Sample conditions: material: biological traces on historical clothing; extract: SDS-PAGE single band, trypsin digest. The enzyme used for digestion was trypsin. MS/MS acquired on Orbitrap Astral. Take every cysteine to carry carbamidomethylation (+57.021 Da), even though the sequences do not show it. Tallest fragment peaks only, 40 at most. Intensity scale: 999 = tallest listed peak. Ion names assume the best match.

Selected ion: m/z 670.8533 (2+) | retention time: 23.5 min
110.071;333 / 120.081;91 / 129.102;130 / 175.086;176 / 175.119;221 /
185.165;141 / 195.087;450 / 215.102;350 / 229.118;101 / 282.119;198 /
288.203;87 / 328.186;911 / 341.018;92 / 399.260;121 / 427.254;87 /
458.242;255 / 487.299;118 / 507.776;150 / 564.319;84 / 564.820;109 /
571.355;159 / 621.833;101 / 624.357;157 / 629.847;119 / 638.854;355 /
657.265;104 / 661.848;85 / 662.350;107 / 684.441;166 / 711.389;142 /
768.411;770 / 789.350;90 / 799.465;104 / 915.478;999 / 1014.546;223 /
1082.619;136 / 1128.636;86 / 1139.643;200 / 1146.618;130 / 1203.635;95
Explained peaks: y1 +R = 175.119 | y5 = 571.355 | y6 +L = 684.441 | y7 +D = 799.465 | y10 +SLM[Oxidation] = 1146.618 | y11 +G = 1203.635 | b2 +HG = 195.087 | b3 +S = 282.119 | b6 +LM[Oxidation]D = 657.265 | y10-CH4SO = 1082.619 | y11-CH4SO = 1139.643 | precursor-CH4SO++ = 638.854 | precursor-H2O++ = 661.848 | immonium H = 110.071 | precursor-H2O++ iso1 = 662.350
Interpretation: HGSLM[Oxidation]DLPLSVR, 99%
Molecular formula: C57H97N17O18S
Calculated monoisotopic mass: 1339.6918 Da
Precursor mass error: +0.2 ppm
Backbone bonds with an ion: 7 of 11
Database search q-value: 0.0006